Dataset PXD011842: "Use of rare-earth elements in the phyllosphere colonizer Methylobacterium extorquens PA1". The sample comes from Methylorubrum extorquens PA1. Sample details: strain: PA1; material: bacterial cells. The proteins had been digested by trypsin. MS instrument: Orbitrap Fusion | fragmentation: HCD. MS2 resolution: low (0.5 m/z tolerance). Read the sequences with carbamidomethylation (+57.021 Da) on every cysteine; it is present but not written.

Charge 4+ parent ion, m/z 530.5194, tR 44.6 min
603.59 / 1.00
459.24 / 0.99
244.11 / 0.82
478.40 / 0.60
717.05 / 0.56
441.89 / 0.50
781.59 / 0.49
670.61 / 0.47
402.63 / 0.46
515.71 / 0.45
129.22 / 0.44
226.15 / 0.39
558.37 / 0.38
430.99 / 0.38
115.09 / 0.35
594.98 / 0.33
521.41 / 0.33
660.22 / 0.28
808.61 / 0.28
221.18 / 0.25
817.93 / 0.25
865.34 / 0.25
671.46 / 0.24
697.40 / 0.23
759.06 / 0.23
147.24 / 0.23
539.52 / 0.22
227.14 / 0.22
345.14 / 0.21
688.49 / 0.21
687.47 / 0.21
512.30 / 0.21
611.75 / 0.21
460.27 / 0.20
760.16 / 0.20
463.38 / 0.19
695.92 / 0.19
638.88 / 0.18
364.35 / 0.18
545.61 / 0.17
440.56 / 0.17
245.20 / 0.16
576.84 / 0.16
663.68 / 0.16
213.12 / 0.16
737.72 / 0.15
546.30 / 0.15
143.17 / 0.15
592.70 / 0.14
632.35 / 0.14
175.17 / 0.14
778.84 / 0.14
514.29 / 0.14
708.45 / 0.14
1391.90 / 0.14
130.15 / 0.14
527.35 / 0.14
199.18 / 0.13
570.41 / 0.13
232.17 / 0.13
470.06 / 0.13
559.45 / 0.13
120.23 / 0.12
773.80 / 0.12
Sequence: (carb)-RGFNNIHAHDLNEVNLGR
Confidence: 0.75
Fragment assignments:
603.59 / 1.00 = b10++
459.24 / 0.99 = y4
244.11 / 0.82 = n/a
478.40 / 0.60 = b12+++
717.05 / 0.56 = b12++
441.89 / 0.50 = b7++
781.59 / 0.49 = b13++
670.61 / 0.47 = n/a
402.63 / 0.46 = b10+++
515.71 / 0.45 = y9++
129.22 / 0.44 = b2++
226.15 / 0.39 = n/a
558.37 / 0.38 = y5
430.99 / 0.38 = n/a
115.09 / 0.35 = n/a
594.98 / 0.33 = n/a
521.41 / 0.33 = b13+++
660.22 / 0.28 = b11++
808.61 / 0.28 = n/a
221.18 / 0.25 = n/a
817.93 / 0.25 = n/a
865.34 / 0.25 = b7-NH3
671.46 / 0.24 = n/a
697.40 / 0.23 = n/a
759.06 / 0.23 = n/a
147.24 / 0.23 = n/a
539.52 / 0.22 = n/a
227.14 / 0.22 = n/a
345.14 / 0.21 = y3
688.49 / 0.21 = n/a
687.47 / 0.21 = y6
512.30 / 0.21 = n/a
611.75 / 0.21 = n/a
460.27 / 0.20 = y4 M+1
760.16 / 0.20 = n/a
463.38 / 0.19 = n/a
695.92 / 0.19 = n/a
638.88 / 0.18 = n/a
364.35 / 0.18 = b9+++ or b6-H2O++
545.61 / 0.17 = b9++
440.56 / 0.17 = b11+++
245.20 / 0.16 = n/a
576.84 / 0.16 = n/a
663.68 / 0.16 = n/a
213.12 / 0.16 = n/a
737.72 / 0.15 = n/a
546.30 / 0.15 = n/a
143.17 / 0.15 = n/a
592.70 / 0.14 = n/a
632.35 / 0.14 = b5
175.17 / 0.14 = y1
778.84 / 0.14 = n/a
514.29 / 0.14 = n/a
708.45 / 0.14 = n/a
1391.90 / 0.14 = n/a
130.15 / 0.14 = n/a
527.35 / 0.14 = n/a
199.18 / 0.13 = n/a
570.41 / 0.13 = n/a
232.17 / 0.13 = y2
470.06 / 0.13 = n/a
559.45 / 0.13 = y5 M+1
120.23 / 0.12 = imm F
773.80 / 0.12 = n/a